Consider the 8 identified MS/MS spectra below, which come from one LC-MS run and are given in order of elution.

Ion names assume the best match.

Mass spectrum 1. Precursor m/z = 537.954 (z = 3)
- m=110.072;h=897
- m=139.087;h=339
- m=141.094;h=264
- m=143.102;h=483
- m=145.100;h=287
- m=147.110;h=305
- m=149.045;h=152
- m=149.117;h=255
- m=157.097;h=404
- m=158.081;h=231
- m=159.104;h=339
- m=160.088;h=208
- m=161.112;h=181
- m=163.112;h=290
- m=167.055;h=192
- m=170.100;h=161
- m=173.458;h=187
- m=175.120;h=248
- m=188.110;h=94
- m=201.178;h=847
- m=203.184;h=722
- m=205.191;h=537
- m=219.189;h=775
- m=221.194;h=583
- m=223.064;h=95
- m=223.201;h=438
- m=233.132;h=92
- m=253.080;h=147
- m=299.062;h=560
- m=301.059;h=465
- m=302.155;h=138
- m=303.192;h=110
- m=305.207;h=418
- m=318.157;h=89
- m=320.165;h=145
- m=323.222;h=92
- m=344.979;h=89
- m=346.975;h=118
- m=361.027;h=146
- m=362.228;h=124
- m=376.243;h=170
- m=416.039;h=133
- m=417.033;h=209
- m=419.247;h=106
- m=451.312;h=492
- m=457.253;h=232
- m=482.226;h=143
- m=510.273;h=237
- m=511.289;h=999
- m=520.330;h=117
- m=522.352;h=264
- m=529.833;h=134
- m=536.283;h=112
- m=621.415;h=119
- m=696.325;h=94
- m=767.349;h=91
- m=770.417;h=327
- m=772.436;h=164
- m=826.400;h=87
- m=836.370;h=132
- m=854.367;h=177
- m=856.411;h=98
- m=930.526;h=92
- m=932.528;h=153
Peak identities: 451.312 (y1 +K[iTRAQ8plex]); 522.352 (y2 +A); 621.415 (y3 +V); 536.283 (b2 +[iTRAQ8plex]-C[Carbamidomethyl]A); 696.325 (b3 +C[Carbamidomethyl]); 767.349 (b4 +A); 854.367 (b5 +S); 836.370 (b5-H2O); 110.072 (H immonium)
Ranked matches: {"[iTRAQ8plex]-C[Carbamidomethyl]AC[Carbamidomethyl]ASHVAK[iTRAQ8plex]": "high, 90%"}
Chemical formula: C53[13C]14H114N20[15N]2O19S2
Theoretical neutral mass: 1610.8482 Da
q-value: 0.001
Precursor neutral mass: 1610.840 Da

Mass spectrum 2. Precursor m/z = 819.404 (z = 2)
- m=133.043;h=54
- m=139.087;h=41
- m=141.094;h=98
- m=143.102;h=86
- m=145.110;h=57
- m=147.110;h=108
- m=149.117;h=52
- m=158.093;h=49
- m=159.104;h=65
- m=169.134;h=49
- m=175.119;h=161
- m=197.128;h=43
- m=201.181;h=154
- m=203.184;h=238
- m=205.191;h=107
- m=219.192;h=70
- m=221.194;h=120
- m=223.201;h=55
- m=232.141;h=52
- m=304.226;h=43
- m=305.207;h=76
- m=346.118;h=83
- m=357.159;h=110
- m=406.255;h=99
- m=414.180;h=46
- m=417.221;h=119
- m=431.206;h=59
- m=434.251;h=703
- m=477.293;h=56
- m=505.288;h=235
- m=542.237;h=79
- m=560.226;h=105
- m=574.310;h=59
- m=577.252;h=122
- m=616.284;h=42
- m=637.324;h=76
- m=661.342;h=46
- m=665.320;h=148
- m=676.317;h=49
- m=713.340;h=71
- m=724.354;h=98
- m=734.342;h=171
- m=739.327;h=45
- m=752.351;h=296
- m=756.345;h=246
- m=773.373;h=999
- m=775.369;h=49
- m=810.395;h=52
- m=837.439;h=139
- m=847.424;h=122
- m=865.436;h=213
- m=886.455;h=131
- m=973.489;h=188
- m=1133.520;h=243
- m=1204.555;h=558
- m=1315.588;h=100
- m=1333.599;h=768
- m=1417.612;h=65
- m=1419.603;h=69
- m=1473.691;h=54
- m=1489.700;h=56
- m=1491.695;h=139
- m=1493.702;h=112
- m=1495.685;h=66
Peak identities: 175.119 (y1 +R); 232.141 (y2 +G); 417.221 (y4 +GQ); 577.252 (y5 +C[Carbamidomethyl]); 676.317 (y6 +V); 773.373 (y7 +P); 886.455 (y8 +I); 973.489 (y9 +S); 1133.520 (y10 +C[Carbamidomethyl]); 1204.555 (y11 +A); 434.251 (b1 +[iTRAQ8plex]-E); 505.288 (b2 +A); 665.320 (b3 +C[Carbamidomethyl]); 752.351 (b4 +S); 865.436 (b5 +I); 158.093 (y1-NH3); 560.226 (y5-NH3); 756.345 (y7-NH3); 734.342 (b4-H2O); 847.424 (b5-H2O); 406.255 (a1); 477.293 (a2); 637.324 (a3); 837.439 (a5); 810.395 (precursor-H2O²⁺); 169.134 (internal-PV-CO); 197.128 (internal-PV); 346.118 (internal-C[Carbamidomethyl]GQ); 357.159 (internal-PVC[Carbamidomethyl]); 414.180 (internal-PVC[Carbamidomethyl]G); 542.237 (internal-PVC[Carbamidomethyl]GQ); 133.043 (C(cam) immonium)
Ranked matches: {"[iTRAQ8plex]-EAC[Carbamidomethyl]SIPVC[Carbamidomethyl]GQGR": "very high, 99%"}
Chemical formula: C59[13C]7H112N21[15N]O22S2
Theoretical neutral mass: 1636.7968 Da
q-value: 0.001
Precursor neutral mass: 1636.793 Da

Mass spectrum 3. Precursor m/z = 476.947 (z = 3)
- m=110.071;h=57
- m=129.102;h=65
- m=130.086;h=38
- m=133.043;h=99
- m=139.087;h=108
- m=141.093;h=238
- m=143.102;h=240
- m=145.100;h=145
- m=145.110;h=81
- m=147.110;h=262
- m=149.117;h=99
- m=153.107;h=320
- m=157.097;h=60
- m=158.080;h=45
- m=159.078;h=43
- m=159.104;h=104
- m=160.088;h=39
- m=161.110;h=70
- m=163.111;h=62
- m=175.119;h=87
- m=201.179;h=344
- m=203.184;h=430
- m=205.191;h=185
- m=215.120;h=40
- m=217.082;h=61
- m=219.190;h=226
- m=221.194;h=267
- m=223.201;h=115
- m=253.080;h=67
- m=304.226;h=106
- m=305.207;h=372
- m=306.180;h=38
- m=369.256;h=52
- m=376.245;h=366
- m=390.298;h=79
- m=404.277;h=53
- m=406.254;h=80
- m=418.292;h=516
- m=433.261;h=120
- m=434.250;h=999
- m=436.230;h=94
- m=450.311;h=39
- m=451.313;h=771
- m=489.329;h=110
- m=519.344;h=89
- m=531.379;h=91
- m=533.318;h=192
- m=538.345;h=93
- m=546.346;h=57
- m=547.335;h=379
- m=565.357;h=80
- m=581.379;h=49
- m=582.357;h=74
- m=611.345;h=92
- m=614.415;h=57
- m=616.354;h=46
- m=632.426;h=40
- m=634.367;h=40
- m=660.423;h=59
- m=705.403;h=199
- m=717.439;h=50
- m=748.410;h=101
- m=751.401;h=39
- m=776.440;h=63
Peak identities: 451.313 (y1 +K[iTRAQ8plex]); 611.345 (y2 +C[Carbamidomethyl]); 306.180 (y2²⁺); 434.250 (b1 +[iTRAQ8plex]-E); 547.335 (b2 +I); 660.423 (b3 +L); 717.439 (b4 +G); 751.401 (y4-H2O); 406.254 (a1); 519.344 (a2); 632.426 (a3); 133.043 (C(cam) immonium)
Ranked matches: {"[iTRAQ8plex]-EILGTC[Carbamidomethyl]K[iTRAQ8plex]": "very high, 98%"}
Chemical formula: C48[13C]14H109N15[15N]2O18S
Theoretical neutral mass: 1427.8268 Da
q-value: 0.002
Precursor neutral mass: 1427.819 Da

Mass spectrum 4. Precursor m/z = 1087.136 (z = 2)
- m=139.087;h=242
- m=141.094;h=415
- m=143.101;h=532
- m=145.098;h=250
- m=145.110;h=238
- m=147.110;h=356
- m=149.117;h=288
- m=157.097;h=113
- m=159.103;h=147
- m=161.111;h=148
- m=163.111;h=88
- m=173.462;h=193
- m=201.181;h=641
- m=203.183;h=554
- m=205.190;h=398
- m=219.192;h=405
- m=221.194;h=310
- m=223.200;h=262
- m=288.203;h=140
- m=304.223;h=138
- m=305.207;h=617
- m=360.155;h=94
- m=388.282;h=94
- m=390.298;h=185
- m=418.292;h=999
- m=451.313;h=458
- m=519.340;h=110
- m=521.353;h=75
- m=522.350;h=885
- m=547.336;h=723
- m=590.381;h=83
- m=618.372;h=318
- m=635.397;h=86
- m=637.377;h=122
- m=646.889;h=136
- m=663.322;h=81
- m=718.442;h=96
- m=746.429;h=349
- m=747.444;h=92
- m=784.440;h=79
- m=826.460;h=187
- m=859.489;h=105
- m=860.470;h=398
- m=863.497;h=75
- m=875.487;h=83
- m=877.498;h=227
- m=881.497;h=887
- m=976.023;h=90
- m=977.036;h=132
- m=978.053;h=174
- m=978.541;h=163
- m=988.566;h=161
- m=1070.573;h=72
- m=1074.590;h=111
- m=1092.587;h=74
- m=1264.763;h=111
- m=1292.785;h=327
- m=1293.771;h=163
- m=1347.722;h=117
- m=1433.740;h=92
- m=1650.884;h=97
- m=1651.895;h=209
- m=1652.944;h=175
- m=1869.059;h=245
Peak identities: 451.313 (y1 +K[iTRAQ8plex]); 522.350 (y2 +A); 637.377 (y3 +D); 784.440 (y4 +F); 881.497 (y5 +P); 418.292 (b1 +[iTRAQ8plex]-I); 547.336 (b2 +E); 618.372 (b3 +A); 746.429 (b4 +Q); 860.470 (b5 +N); 646.889 (b6²⁺ +K[iTRAQ8plex]); 1651.895 (b9 +PFD); 826.460 (b9²⁺); 390.298 (a1); 519.340 (a2); 590.381 (a3); 360.155 (internal-PFD); 305.207 (tag ion)
Ranked matches: {"[iTRAQ8plex]-IEAQNK[iTRAQ8plex]PFDAK[iTRAQ8plex]": "very high, 99%"}
Chemical formula: C77[13C]21H161N24[15N]3O27
Theoretical neutral mass: 2172.2671 Da
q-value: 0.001
Precursor neutral mass: 2172.257 Da

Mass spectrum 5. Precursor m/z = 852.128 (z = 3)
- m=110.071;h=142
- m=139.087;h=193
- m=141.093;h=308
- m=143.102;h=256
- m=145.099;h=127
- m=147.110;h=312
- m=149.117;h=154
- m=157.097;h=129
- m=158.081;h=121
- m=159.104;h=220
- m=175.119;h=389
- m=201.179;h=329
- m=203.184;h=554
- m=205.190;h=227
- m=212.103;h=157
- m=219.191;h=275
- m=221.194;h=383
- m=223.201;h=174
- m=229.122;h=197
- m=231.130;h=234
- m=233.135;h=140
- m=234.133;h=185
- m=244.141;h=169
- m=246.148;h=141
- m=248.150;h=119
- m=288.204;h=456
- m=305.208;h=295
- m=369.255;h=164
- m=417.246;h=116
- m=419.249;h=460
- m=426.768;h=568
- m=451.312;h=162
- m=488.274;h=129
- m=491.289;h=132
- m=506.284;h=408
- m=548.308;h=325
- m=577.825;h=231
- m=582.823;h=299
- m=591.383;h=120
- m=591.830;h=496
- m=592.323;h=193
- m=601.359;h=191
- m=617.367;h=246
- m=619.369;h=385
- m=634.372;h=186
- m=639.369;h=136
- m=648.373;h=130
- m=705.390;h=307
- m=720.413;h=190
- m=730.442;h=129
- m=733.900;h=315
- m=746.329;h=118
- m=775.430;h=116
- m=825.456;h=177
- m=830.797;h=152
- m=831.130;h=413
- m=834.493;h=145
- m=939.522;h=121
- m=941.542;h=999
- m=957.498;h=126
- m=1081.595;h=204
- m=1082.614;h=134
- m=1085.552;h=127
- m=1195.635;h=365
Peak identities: 175.119 (y1 +R); 288.204 (y2 +I); 417.246 (y3 +E); 617.367 (y5 +TV); 730.442 (y6 +I); 941.542 (y8 +PN); 369.255 (b1²⁺ +[iTRAQ8plex]-K[iTRAQ8plex]); 426.768 (b2²⁺ +D); 491.289 (b3²⁺ +E); 548.308 (b4²⁺ +N); 591.830 (b5²⁺ +S); 648.373 (b6²⁺ +I); 705.390 (b7²⁺ +N); 733.900 (b8²⁺ +G); 1081.595 (y10-CH4SO); 1195.635 (y11-CH4SO); 582.823 (b5-H2O²⁺); 639.369 (b6-H2O²⁺); 830.797 (precursor-CH4SO³⁺); 831.130 (precursor-CH4SO³⁺+i)
Ranked matches: {"[iTRAQ8plex]-K[iTRAQ8plex]DENSINGM[Oxidation]PNITVEIR": "very high, 99%"}
Chemical formula: C94[13C]14H184N30[15N]2O36S
Theoretical neutral mass: 2553.3682 Da
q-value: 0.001
Precursor neutral mass: 2553.362 Da

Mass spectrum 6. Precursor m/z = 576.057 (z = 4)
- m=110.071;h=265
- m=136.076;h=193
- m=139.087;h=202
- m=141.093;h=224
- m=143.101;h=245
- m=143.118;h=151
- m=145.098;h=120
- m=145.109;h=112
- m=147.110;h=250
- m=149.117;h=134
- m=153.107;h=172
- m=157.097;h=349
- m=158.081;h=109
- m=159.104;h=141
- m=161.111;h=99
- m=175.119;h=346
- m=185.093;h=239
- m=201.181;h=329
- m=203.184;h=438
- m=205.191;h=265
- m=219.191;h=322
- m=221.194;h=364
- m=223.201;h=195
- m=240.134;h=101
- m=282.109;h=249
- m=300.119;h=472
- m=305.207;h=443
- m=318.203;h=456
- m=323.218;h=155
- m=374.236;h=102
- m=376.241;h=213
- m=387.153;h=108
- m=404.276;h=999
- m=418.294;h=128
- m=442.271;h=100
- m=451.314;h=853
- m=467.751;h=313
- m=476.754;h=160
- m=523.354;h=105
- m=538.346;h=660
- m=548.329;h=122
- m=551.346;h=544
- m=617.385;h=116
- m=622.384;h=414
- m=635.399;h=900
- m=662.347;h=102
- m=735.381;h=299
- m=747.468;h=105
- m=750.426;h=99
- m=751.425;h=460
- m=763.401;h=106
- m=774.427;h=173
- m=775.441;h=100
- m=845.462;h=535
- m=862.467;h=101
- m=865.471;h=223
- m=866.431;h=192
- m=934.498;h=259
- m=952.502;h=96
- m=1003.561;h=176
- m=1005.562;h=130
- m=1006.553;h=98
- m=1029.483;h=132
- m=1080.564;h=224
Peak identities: 451.314 (y1 +K[iTRAQ8plex]); 538.346 (y2 +S); 635.399 (y3 +P); 318.203 (y3²⁺); 750.426 (y4 +D); 404.276 (b1 +[iTRAQ8plex]-V); 551.346 (b2 +F); 622.384 (b3 +A); 751.425 (b4 +E); 865.471 (b5 +N); 952.502 (b6 +S); 1080.564 (b8 +AG); 617.385 (y3-H2O); 523.354 (a2); 282.109 (internal-PSD-H2O); 300.119 (internal-PSD)
Ranked matches: {"[iTRAQ8plex]-VFAENSAGLSSPSDPSK[iTRAQ8plex]": "very high, 99%"}
Chemical formula: C86[13C]14H161N25[15N]2O34
Theoretical neutral mass: 2300.2110 Da
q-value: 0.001
Precursor neutral mass: 2300.199 Da

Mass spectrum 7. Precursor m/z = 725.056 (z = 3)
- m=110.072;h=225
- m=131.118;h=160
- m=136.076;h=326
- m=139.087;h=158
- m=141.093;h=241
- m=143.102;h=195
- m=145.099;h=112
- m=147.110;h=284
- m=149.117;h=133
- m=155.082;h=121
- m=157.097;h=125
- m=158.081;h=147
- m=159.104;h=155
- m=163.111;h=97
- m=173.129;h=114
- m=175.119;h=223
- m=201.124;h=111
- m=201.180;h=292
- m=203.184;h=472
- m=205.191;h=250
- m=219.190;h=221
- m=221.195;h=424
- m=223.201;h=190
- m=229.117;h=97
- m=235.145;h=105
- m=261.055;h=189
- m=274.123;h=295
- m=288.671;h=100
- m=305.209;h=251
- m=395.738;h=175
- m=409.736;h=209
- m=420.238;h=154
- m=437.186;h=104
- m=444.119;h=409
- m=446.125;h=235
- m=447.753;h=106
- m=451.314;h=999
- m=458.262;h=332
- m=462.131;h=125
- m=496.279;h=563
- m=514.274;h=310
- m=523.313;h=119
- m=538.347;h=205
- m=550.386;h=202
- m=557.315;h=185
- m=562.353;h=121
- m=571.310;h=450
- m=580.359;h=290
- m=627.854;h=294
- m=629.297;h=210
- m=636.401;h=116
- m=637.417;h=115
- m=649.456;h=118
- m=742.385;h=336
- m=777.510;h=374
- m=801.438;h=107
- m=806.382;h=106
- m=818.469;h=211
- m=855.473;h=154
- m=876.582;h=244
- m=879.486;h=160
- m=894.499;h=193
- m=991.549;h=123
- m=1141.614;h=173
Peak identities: 175.119 (y1 +R); 806.382 (y7); 420.238 (b1 +[iTRAQ8plex]-D); 288.671 (b2²⁺ +R); 818.469 (b4 +LE); 409.736 (b4²⁺); 458.262 (b5²⁺ +P); 1141.614 (b7 +PE); 571.310 (b7²⁺); 627.854 (b8²⁺ +L); 514.274 (y5-CH4SO); 629.297 (y6-CH4SO); 742.385 (y7-CH4SO); 855.473 (y8-CH4SO); 801.438 (b4-NH3)
Ranked matches: {"[iTRAQ8plex]-DRLEPPELILDANM[Oxidation]AR": "very high, 99%"}
Chemical formula: C86[13C]7H157N26[15N]O30S
Theoretical neutral mass: 2172.1516 Da
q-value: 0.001
Precursor neutral mass: 2172.146 Da

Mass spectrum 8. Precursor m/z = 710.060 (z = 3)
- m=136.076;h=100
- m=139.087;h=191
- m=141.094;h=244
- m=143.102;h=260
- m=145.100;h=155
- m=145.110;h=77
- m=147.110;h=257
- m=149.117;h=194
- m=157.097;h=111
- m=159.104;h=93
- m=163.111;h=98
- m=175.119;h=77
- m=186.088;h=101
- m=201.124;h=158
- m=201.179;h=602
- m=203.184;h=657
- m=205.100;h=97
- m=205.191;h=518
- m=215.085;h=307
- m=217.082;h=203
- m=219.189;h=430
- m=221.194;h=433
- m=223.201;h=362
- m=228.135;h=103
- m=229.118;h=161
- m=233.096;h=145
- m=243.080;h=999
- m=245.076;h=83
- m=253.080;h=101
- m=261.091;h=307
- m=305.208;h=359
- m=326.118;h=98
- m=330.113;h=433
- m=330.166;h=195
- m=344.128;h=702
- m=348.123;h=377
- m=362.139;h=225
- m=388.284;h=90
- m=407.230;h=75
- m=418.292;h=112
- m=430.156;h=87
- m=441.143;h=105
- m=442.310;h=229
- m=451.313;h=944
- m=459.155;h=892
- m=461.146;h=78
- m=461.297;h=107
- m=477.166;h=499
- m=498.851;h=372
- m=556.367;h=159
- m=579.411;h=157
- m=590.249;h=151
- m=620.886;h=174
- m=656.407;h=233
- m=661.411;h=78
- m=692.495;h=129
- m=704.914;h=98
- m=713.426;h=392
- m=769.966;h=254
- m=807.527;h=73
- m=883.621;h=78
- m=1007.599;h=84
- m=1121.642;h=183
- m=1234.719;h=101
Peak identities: 451.313 (y1 +K[iTRAQ8plex]); 883.621 (y2 +K[iTRAQ8plex]); 442.310 (y2²⁺); 498.851 (y3²⁺ +I); 556.367 (y4²⁺ +D); 620.886 (y5²⁺ +E); 656.407 (y6²⁺ +A); 713.426 (y7²⁺ +N); 769.966 (y8²⁺ +L); 261.091 (b2 +[Acetyl]-SM); 362.139 (b3 +T); 477.166 (b4 +D); 590.249 (b5 +L); 704.914 (y7-NH3²⁺); 243.080 (b2-H2O); 344.128 (b3-H2O); 459.155 (b4-H2O); 233.096 (a2); 186.088 (internal-NA); 201.124 (internal-DL-CO); 217.082 (internal-TD); 228.135 (internal-LN); 229.118 (internal-DL); 245.076 (internal-ED); 330.113 (internal-MTD-H2O); 330.166 (internal-TDL); 348.123 (internal-MTD); 430.156 (internal-NAED)
Ranked matches: {"[Acetyl]-SMTDLLNAEDIK[iTRAQ8plex]K[iTRAQ8plex]": "very high, 99%"}
Chemical formula: C78[13C]14H158N22[15N]2O30S
Theoretical neutral mass: 2127.1707 Da
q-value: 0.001
Precursor neutral mass: 2127.158 Da

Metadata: Organism: Sus scrofa domesticus. Sample conditions: run type: fraction series; strain: Duroc x Landrace x Large White crossbred; material: longissimus dorsi skeletal muscle; multiplexed diets: control (1.31% lysine), lysine deficiency (0.83% lysine), lysine rescue, pooled reference; fraction: 12. Digestion was done with trypsin. These are HCD spectra acquired on Orbitrap Fusion.